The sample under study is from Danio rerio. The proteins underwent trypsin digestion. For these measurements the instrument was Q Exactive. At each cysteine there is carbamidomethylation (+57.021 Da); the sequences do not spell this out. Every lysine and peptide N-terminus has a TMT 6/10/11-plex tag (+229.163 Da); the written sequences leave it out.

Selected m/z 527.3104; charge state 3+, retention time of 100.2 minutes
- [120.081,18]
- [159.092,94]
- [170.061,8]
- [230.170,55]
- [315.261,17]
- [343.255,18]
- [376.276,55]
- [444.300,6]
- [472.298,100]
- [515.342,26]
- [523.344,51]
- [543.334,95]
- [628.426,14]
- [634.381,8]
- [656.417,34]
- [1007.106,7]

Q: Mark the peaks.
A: 376.276 (y1); 523.344 (y2); 343.255 (b1); 472.298 (b2); 543.334 (b3); 656.417 (b4); 634.381 (y3-NH3); 315.261 (a1); 444.300 (a2); 515.342 (a3); 628.426 (a4); 120.081 (F immonium); 159.092 (W immonium); 230.170 (tag ion)

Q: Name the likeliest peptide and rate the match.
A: IEAIWSQFK, 0.99

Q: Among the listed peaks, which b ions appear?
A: b1, b2, b3 and b4.

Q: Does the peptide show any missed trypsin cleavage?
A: No, none.